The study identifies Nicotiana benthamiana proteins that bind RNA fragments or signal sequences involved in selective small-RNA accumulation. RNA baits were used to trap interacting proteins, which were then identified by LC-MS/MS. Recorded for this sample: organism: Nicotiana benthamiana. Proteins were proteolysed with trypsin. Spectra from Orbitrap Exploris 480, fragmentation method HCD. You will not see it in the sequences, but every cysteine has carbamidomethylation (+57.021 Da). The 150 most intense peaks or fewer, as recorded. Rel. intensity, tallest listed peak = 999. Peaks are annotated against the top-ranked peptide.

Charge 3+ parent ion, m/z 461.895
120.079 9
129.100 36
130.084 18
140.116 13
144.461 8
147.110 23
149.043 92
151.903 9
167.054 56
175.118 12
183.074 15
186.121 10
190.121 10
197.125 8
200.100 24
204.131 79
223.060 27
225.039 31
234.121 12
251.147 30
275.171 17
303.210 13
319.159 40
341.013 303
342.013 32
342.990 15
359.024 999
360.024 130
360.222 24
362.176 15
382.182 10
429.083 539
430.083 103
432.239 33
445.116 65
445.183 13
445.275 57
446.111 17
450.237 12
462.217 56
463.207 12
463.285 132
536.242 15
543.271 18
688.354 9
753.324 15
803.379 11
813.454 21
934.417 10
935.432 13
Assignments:
- 129.100: y1-H2O
- 130.084: y1-NH3
- 147.110: y1
- 183.074: b2-NH3
- 186.121: y2-H2O
- 200.100: b2
- 204.131: y2
- 319.159: y3
- 432.239: y4
- 450.237: b4
- 536.242: y10++
- 543.271: y5-NH3
- 688.354: y7
- 753.324: b7
- 803.379: y8
- 934.417: y9
Interpretation: AQLHMDGAQIDGK (confidence 90%)
Modified residues: none
Matched intensity: 11%
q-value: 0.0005
Stretches of unproven order: A1-Q2, A8-Q9